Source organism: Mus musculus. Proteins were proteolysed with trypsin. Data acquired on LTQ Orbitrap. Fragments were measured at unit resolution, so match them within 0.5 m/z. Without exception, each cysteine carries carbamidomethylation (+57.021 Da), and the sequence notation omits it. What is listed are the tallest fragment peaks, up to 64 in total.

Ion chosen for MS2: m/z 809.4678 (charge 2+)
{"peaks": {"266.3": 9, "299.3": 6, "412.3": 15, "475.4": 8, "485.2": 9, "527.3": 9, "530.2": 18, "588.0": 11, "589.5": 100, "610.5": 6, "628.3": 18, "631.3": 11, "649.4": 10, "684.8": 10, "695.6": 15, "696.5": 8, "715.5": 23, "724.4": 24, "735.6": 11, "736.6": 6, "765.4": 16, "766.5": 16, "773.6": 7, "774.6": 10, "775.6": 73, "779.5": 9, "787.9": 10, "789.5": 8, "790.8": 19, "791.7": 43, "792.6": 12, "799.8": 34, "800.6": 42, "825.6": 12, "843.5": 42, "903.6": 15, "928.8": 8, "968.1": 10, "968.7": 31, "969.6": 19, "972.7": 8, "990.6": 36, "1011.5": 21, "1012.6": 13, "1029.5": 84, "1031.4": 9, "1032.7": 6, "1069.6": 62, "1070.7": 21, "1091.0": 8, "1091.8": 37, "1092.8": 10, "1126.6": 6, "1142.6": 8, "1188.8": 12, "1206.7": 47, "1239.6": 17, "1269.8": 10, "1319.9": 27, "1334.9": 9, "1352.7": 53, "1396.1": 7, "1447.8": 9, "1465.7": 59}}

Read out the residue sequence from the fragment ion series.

Since the precursor at m/z 809.4678 has charge 2+, its neutral mass is 1616.921 Da.

y ions: C-terminus first, starting mass water plus a proton (19.018):
y2 266.3: +247.3 = tentatively C(+57.02) + S, order unknown
y? 589.5: +323.2 = tentatively C(+57.02) + Y, or H + W, order unknown
y? 775.6: +186.1 = W
y? 903.6: +128.0 = K/Q
y? 990.6: +87.0 = S
y? 1091.8: +101.2 = T
y? 1206.7: +114.9 = D
y? 1319.9: +113.2 = L/I
y? 1447.8: +127.9 = K/Q
Gap from the last y ion to MH+: 170.1 = tentatively A + V, or G + L/I, order unknown

We read the b series from the N-terminus, starting from a proton (1.007):
b? 299.3: +298.3 = a gap, left open
b? 412.3: +113.0 = L/I
b? 527.3: +115.0 = D
b? 628.3: +101.0 = T
b? 715.5: +87.2 = S
b? 843.5: +128.0 = K/Q
b? 1029.5: +186.0 = W
b? 1126.6: +97.1 = P
b? 1239.6: +113.0 = L/I
b? 1352.7: +113.1 = L/I
b? 1465.7: +113.0 = L/I
What is left from the last b ion to MH+ less water: 134.2 = a gap, left open

Combined: <170.1>(K/Q)LDTS(K/Q)WPLLL<134.2>. These steps give only the mass of each gap. L = Leu or Ile.

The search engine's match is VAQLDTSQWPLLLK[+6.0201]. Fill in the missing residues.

170.1: VA, 170.106 by calculation
134.2: K[+6.0201], 134.115 by calculation
Calculated mass 1616.923 Da; observed 1616.921 Da.

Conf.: almost certain
Ions assigned:
m/z 266.3: y(2)
m/z 299.3: b(3)
m/z 412.3: b(4)
m/z 475.4: y(4)-NH3
m/z 527.3: b(5)
m/z 589.5: y(5)
m/z 610.5: b(6)-H2O
m/z 628.3: b(6)
m/z 715.5: b(7)
m/z 724.4: y(12)^2+
m/z 775.6: y(6)
m/z 800.6: precursor-H2O^2+
m/z 843.5: b(8)
m/z 903.6: y(7)
m/z 990.6: y(8)
m/z 1011.5: b(9)-H2O
m/z 1012.6: b(9)-H2O isotope
m/z 1029.5: b(9)
m/z 1091.8: y(9)
m/z 1092.8: y(9) isotope
m/z 1126.6: b(10)
m/z 1188.8: y(10)-H2O
m/z 1206.7: y(10)
m/z 1239.6: b(11)
m/z 1319.9: y(11)
m/z 1334.9: b(12)-H2O
m/z 1352.7: b(12)
m/z 1447.8: y(12)
m/z 1465.7: b(13)